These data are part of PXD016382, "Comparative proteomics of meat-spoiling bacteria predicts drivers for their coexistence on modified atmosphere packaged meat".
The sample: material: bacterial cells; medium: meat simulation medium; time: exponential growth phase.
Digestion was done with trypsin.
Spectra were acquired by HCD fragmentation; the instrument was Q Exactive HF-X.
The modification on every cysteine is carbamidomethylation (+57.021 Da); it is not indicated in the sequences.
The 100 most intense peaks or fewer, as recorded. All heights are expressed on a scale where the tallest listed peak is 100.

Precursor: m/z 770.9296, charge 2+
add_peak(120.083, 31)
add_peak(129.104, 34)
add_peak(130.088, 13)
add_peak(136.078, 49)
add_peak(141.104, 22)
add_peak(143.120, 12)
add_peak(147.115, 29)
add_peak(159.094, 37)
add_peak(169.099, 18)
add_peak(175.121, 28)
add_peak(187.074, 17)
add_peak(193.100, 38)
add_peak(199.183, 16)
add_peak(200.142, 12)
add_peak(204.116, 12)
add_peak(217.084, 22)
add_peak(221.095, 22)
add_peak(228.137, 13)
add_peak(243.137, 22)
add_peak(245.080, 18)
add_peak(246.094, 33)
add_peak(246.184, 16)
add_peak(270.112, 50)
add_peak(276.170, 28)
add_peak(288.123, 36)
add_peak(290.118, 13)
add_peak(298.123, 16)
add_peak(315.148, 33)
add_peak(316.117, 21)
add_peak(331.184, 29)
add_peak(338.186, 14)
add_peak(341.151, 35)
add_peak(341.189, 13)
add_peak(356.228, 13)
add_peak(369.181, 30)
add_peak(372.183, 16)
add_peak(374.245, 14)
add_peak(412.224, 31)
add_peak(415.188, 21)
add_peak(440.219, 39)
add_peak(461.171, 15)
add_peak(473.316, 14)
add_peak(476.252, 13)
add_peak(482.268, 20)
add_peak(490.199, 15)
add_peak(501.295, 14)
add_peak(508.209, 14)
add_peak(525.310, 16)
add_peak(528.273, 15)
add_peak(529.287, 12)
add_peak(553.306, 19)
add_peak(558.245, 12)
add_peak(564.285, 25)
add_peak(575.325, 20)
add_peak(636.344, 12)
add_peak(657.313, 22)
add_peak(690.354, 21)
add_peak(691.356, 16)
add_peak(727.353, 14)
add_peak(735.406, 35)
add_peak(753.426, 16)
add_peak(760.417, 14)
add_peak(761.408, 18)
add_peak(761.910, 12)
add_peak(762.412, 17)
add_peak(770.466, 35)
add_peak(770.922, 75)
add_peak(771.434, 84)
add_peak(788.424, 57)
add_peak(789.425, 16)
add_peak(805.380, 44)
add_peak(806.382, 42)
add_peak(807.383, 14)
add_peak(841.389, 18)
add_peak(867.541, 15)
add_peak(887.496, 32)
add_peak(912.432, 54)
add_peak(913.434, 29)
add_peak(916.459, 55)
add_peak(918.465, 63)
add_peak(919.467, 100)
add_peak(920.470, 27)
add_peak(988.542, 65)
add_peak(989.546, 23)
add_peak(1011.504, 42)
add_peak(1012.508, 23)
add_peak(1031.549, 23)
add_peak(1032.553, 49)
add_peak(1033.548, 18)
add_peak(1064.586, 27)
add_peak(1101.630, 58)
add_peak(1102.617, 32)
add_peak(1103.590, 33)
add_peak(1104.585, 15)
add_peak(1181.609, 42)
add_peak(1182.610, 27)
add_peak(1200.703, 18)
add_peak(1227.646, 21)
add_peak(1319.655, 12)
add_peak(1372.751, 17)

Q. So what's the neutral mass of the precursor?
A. By the relation M = (m/z − 1.00728) × 2, M is 1539.845 Da.

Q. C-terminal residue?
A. That is lysine (K).

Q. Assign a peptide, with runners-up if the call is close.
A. APGDVLTVGEEVQVK (0.90)

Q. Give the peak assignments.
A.
m/z 770.922: precursor^2+
m/z 988.542: y9
m/z 1101.630: y10
m/z 788.424: y7
m/z 270.112: PGD internal
m/z 440.219: b5
m/z 341.151: b4
m/z 735.406: y14^2+
m/z 129.104: y1-H2O
m/z 887.496: y8
m/z 412.224: a5
m/z 369.181: PGDV internal
m/z 147.115: y1
m/z 989.546: y9 iso1
m/z 141.104: a2
m/z 415.188: VGEE internal
m/z 316.117: GEE internal
m/z 482.268: PGDVL internal
m/z 553.306: b6
m/z 169.099: b2
m/z 1200.703: y11
m/z 1372.751: y13
m/z 525.310: a6
m/z 789.425: y7 iso1
m/z 753.426: b8
m/z 246.184: y2
m/z 374.245: y3
m/z 473.316: y4
m/z 130.088: y1-NH3
m/z 636.344: b7-H2O
Probable second peptide in the scan: GYSEAILDDVAETR (2+), giving y1 175.121, b2 221.095, y2 276.170, y4 476.252, b5 508.209, y5 575.325, y6 690.354, y7 805.380, y8 918.465, y9 1031.549